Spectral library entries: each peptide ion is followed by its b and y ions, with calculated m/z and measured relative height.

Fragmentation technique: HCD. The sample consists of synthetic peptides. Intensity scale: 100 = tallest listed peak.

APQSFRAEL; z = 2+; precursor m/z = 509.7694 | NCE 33
132.10 23 y1
169.10 17 b2
297.16 6 b3
425.72 6 y7^2
474.25 83 y8^2
488.28 5 y4
635.35 12 y5
722.38 100 y6
850.44 97 y7
887.44 8 b8
947.49 7 y8

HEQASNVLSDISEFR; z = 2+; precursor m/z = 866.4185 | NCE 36
175.12 23 y1
267.11 100 b2
322.19 42 y2
395.17 21 b3
451.23 2 y3
466.20 14 b4
538.26 16 y4
553.24 4 b5
651.35 77 y5
667.28 9 b6
766.37 20 y6
853.41 34 y7
879.43 4 b8
966.49 47 y8
1065.56 19 y9
1081.49 6 b10
1179.60 16 y10
1266.63 37 y11
1337.67 37 y12
1465.73 31 y13
1594.77 15 y14

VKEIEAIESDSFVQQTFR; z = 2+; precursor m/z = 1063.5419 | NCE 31
175.12 17 y1
228.17 38 b2
322.19 6 y2
357.21 52 b3
423.24 13 y3
470.30 14 b4
500.27 9 b9^2
551.29 13 y4
670.38 27 b6
679.35 24 y5
778.42 16 y6
783.46 22 b7
912.50 9 b8
925.49 11 y7
999.54 6 b9
1012.52 52 y8
1014.01 6 y17^2
1114.56 3 b10
1127.55 24 y9
1201.59 2 b11
1214.58 64 y10
1343.62 100 y11
1447.73 3 b13
1456.71 48 y12
1527.74 48 y13
1575.79 3 b14
1656.79 43 y14
1769.87 17 y15
1898.91 12 y16

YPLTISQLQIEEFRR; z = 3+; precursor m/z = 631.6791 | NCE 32
175.12 6 y1
261.12 12 b2
374.21 2 b3
475.26 1 b4
478.29 2 y3
489.26 1 y7^2
545.80 3 y8^2
607.33 4 y4
609.83 4 y9^2
653.35 33 y10^2
709.89 31 y11^2
736.37 1 y5
760.41 100 y12^2
816.96 69 y13^2
849.46 1 y6
865.48 25 y14^2
977.52 1 y7

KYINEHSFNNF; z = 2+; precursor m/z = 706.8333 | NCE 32
166.09 49 y1
280.13 40 y2
292.17 51 b2
393.20 40 b6^2
394.17 20 y3
405.25 43 b3
436.72 54 b7^2
510.25 29 b8^2
567.27 66 b9^2
624.29 51 b10^2
648.34 31 b5
765.33 31 y6
785.39 100 b6
872.43 54 b7
1008.42 29 y8
1019.49 37 b8
1121.50 63 y9
1133.54 54 b9
1284.56 31 y10

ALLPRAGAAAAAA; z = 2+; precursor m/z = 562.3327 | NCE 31
161.09 57 y2
185.13 50 b2
232.13 9 y3
298.21 16 b3
303.17 3 y4
375.73 3 b8^2
411.25 31 b9^2
413.73 1 y10^2
446.77 49 b10^2
482.29 16 b11^2
551.37 2 b5
622.40 2 b6
679.42 3 b7
750.46 9 b8
821.50 41 b9
826.45 53 y10
892.54 96 b10
939.54 12 y11
963.57 100 b11
1034.61 4 b12

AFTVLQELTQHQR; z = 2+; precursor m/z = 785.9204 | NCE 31
175.12 12 y1
219.11 26 b2
303.18 18 y2
320.16 54 b3
419.23 18 b4
440.24 23 y3
520.27 7 y8^2
532.31 6 b5
568.30 19 y4
576.81 22 y9^2
626.34 14 y10^2
669.34 41 y5
676.87 20 y11^2
750.40 3 y12^2
782.43 44 y6
789.41 4 b7
911.47 67 y7
1039.53 100 y8
1152.61 99 y9
1251.68 17 y10
1352.73 13 y11

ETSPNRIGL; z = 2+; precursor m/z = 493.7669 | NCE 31
132.10 16 y1
189.12 19 y2
231.10 12 b2
335.21 82 y6^2
378.72 7 y7^2
428.22 9 b8^2
458.31 8 y4
572.35 30 y5
669.40 100 y6
756.44 57 y7
855.43 15 b8
857.48 8 y8